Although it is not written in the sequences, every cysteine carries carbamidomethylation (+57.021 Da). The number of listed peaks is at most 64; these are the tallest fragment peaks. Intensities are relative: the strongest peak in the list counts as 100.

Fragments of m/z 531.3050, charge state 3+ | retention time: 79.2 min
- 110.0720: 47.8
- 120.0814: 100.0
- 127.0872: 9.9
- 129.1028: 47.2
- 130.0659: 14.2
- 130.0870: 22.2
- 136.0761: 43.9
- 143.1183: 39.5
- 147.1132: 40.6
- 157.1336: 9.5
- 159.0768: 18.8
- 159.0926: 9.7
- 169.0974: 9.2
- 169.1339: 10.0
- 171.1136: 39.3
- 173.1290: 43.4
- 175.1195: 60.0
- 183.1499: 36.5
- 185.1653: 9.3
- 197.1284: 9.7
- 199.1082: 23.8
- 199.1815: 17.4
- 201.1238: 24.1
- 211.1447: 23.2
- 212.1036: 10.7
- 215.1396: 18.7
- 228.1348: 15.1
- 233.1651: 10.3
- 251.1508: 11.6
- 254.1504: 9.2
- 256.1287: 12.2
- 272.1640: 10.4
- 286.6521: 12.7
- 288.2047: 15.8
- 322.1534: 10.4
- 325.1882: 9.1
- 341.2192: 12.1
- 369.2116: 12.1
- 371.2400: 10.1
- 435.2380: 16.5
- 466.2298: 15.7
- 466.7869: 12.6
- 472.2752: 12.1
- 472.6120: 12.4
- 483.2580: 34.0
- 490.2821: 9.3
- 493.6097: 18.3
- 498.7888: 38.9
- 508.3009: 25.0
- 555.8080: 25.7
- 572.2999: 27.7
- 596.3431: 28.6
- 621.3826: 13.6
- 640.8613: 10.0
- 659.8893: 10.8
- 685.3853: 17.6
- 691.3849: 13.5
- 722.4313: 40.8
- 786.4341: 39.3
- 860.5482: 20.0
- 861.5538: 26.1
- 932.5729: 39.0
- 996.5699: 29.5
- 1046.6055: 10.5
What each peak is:
175.1195 → y1+
322.1534 → y2+
435.2380 → y3+
572.2999 → y4+
286.6521 → y4++
685.3853 → y5+
786.4341 → y6+
996.5699 → y8+
498.7888 → y8++
555.8080 → y9++
640.8613 → y11++
691.3849 → y12++
493.6097 → y13+++
211.1447 → b2+
369.2116 → b4+
596.3431 → b6+
371.2400 → y3-CH4SO+
508.3009 → y4-CH4SO+
621.3826 → y5-CH4SO+
722.4313 → y6-CH4SO+
932.5729 → y8-CH4SO+
466.7869 → y8-CH4SO++
490.2821 → y8-NH3++
183.1499 → a2+
341.2192 → a4+
256.1287 → int. PTG
325.1882 → int. INP
483.2580 → int. PTGIN
110.0720 → imm(H)
Sequence: LPTGINPLTLHIM(ox)R
Certainty: 99%
Formula: C71H122N20O19S | Calculated monoisotopic mass: 1590.8916 Da | Mass error: +1.0 ppm | Share of listed intensity explained: 48% | Source protein: WD repeat-containing protein 44 (WDR44, Q5JSH3) | Protein positions: 377-390 | Residues whose order the peaks leave open: P7-L8

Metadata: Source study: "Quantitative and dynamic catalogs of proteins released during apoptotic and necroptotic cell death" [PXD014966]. Organism of origin: Homo sapiens. Recorded for this sample: time: 3 h; method: label-free. Proteolytic enzyme: trypsin. Method used for fragmentation: HCD.